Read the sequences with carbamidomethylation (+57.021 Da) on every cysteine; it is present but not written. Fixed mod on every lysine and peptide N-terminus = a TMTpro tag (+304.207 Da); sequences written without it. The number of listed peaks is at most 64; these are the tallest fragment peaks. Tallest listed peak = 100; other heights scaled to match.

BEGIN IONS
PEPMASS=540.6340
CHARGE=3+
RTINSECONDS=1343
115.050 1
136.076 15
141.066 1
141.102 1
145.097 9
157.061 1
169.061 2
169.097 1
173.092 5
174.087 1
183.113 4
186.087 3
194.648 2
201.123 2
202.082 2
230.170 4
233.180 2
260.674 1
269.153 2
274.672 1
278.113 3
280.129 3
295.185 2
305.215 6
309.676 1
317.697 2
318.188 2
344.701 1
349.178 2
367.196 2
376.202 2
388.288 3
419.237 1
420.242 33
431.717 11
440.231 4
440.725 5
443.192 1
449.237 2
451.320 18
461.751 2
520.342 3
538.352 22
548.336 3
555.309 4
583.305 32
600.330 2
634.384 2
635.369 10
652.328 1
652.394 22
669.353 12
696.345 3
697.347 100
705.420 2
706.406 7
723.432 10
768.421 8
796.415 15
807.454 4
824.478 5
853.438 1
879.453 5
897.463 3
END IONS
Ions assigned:
451.320: y1
538.352: y2
652.394: y3
723.432: y4
824.478: y5
420.242: b1
583.305: b2
697.347: b3
796.415: b4
897.463: b5
520.342: y2-H2O
260.674: y2-H2O(2+)
634.384: y3-H2O
635.369: y3-NH3
317.697: y3-H2O(2+)
318.188: y3-NH3(2+)
705.420: y4-H2O
706.406: y4-NH3
807.454: y5-NH3
879.453: b5-H2O
555.309: a2
669.353: a3
768.421: a4
145.097: internal-TA-CO
173.092: internal-TA
174.087: internal-NS-CO
183.113: internal-VT-H2O
186.087: internal-AN
201.123: internal-VT
202.082: internal-NS
278.113: internal-YN
136.076: imm Y
305.215: whole tag
Possible sequences:
* DYNVTANSK (prob. 99%)
Mods: only the fixed ones | Calculated mass: 1618.8812 Da | Mass error: -0.6 ppm | Intensity explained: 83% | Cleavages seen: 8 of 8 | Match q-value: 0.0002 | Protein: L-lactate dehydrogenase A chain (LDHA, P00338) | Species: Homo sapiens | Measured neutral mass: 1618.880 Da | Order not fixed by the main ion series: none

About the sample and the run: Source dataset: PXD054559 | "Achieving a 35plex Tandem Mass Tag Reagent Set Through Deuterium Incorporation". The material is from Homo sapiens. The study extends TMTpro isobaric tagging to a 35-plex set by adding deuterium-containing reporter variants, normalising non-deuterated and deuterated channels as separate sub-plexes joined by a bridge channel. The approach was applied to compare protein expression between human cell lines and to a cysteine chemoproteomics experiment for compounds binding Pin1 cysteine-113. The sample: material: cells. The digesting enzyme was trypsin. Fragmented using HCD.